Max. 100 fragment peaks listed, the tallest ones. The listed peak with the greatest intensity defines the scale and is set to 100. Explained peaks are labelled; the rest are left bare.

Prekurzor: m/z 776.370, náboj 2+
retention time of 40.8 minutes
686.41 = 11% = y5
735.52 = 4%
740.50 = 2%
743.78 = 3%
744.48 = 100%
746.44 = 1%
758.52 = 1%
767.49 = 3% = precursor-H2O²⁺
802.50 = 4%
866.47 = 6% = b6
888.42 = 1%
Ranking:
- [TMT6plex]-TM[Oxidation]SVSDFNYSR, probability 0.60
- another sequence or form, probability 0.40

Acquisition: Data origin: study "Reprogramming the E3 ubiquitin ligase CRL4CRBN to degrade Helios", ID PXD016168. Sampled organism(s): Homo sapiens. Sample conditions: run type: fraction series; strain: Jurkat; material: cells; health: T-cell acute lymphoblastic leukemia cell line; time: 4 hours; tmt channels: vehicle (DMSO) x3, ALV1 1 µM, ALV2 1 µM; fraction: 24. The enzyme used for digestion was trypsin. The fragmentation method was CID, and the measurements were made on Orbitrap Fusion Lumos. Low-resolution MS/MS; allow 0.5 m/z on fragment masses.